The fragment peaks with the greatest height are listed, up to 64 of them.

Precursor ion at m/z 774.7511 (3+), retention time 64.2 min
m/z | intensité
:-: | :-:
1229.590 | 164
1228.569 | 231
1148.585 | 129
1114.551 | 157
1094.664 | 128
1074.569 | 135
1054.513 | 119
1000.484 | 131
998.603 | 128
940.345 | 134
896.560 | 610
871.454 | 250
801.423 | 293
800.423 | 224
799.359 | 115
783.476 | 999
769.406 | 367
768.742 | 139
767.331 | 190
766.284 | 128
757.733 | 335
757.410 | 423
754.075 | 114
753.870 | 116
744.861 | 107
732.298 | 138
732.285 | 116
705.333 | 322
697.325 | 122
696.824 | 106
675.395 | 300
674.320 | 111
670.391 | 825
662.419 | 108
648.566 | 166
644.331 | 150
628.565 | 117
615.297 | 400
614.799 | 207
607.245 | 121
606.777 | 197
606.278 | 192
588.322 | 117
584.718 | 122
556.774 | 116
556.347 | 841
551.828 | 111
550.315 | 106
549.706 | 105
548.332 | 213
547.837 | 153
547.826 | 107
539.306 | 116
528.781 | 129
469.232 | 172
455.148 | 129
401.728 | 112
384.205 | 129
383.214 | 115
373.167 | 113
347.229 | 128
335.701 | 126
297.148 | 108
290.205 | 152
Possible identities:
* FPALTNINENNPTLLNPIK[Carbamyl]R, strong
PTMs: carbamylation on K19 | Formula: C103H168N30O31 | Theoretical neutral mass: 2321.2492 Da | Mass error: -7.6 ppm | Explained intensity: 40% | Bonds covered: 11 of 19 | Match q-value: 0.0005 | Measured neutral mass: 2321.231 Da
Annotation: 556.347: y4, 670.391: y5, 335.701: y5 2+, 783.476: y6, 896.560: y7, 1094.664: y9, 547.837: y9 2+, 644.331: b6, 757.410: b7, 871.454: b8, 1000.484: b9, 1114.551: b10, 1228.569: b11, 1074.569: b19 2+, 768.742: p-H2O 3+

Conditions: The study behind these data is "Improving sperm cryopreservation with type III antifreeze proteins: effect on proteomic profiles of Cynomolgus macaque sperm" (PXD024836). Sample details: organism: Macaca fascicularis; material: sperm. For digestion, trypsin was used. Instrument used: timsTOF Pro.